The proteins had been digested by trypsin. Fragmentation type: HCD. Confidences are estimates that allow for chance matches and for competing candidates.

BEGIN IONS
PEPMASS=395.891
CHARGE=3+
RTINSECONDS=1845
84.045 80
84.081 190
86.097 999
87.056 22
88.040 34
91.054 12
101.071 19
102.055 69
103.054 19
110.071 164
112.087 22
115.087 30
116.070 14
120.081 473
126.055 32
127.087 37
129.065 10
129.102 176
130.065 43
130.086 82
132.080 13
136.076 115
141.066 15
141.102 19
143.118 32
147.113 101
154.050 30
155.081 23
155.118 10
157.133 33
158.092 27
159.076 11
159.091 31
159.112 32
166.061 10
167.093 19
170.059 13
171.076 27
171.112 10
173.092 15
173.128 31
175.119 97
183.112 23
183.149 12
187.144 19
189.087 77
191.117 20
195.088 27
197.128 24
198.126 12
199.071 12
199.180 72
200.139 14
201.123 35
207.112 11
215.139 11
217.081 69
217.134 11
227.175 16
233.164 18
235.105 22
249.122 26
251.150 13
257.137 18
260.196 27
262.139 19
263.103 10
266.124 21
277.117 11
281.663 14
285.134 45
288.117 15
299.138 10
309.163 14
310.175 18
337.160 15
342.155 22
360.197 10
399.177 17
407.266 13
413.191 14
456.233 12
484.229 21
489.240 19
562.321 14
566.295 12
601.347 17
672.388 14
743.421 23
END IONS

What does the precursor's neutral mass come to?
That works out to 1184.651 Da: (m/z − 1.00728) × 3.

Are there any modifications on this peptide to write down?
None.

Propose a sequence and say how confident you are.
ILSEAAGHFLK - confident, 99%

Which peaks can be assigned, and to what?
{"y1": 147.113, "y2": 260.196, "y3": 407.266, "y5": 601.347, "y6": 672.388, "y7": 743.421, "b2": 227.175, "y1-H2O": 129.102, "y1-NH3": 130.086, "a2": 199.180, "AG-CO internal": 101.071, "AG internal": 129.065, "GH-CO internal": 167.093, "LS-CO internal": 173.128, "LS-H2O internal": 183.112, "SE-CO internal": 189.087, "GH internal": 195.088, "SE-H2O internal": 199.071, "LS internal": 201.123, "SE internal": 217.081, "HF-CO internal": 257.137, "AGH internal": 266.124, "HF internal": 285.134, "SEA internal": 288.117, "AAGH internal": 337.160, "GHF internal": 342.155, "AGHF internal": 413.191, "Imm-E-H2O": 84.045, "Imm-K-NH3": 84.081, "Imm-L/I": 86.097, "Imm-E": 102.055, "Imm-H": 110.071, "Imm-F": 120.081}

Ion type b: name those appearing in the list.
b2.

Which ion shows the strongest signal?
mz=86.097; ion=Imm-L/I; description=the immonium ion of leucine or isoleucine